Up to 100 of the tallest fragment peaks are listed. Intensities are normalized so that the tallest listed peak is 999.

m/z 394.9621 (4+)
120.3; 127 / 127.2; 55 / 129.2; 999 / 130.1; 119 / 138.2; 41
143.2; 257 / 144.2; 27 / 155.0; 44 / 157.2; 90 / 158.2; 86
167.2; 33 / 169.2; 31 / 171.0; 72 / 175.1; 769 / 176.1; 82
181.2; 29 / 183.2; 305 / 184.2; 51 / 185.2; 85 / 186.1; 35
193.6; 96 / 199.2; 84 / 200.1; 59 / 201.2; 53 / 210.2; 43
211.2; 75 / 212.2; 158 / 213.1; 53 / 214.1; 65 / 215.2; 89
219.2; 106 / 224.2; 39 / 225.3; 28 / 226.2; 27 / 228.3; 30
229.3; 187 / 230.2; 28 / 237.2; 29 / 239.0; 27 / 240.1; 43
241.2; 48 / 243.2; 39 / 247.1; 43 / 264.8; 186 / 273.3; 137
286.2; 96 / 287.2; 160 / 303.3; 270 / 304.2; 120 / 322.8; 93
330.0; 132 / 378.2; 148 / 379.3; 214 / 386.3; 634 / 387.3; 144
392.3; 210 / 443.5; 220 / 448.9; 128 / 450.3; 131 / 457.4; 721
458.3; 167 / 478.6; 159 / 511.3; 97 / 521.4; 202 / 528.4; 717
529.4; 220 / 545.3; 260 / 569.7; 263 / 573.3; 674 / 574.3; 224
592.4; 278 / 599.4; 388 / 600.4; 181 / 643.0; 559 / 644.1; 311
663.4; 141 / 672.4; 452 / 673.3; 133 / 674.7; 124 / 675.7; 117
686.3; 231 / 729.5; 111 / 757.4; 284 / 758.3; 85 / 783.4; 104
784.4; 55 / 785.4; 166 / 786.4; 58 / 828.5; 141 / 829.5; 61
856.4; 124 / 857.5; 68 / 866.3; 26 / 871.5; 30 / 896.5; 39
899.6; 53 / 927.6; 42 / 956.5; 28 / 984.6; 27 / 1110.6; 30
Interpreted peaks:
y1 +R	175.1
y5^2	322.8
y7 +LA	828.5
y8 +A	899.6
y8^2	450.3
b11^2	573.3
y4-18	511.3
b2-18	171.0
imm F	120.3
y7+i	829.5
Putative peptide: MGDVFKALADPTRR (very strong)
Theoretical neutral mass: 1575.8191 Da | From protein: Transcriptional regulator, ArsR family (MSMEI_5529, I7GFM0) | Residues: 1-14 | Measured neutral mass: 1575.819 Da | Order not fixed by the main ion series: M1-K6, L8-A9, D10-P11, T12-R13

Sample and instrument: The sample was taken from Mycolicibacterium smegmatis. Experimental condition: material: whole cells; medium: Middlebrook 7H9; time: mid-exponential phase (OD600 0.8); genotype: wild type. Digestion of the proteins employed trypsin. Instrument for these spectra: Orbitrap Fusion. MS2 resolution: low (0.5 m/z tolerance).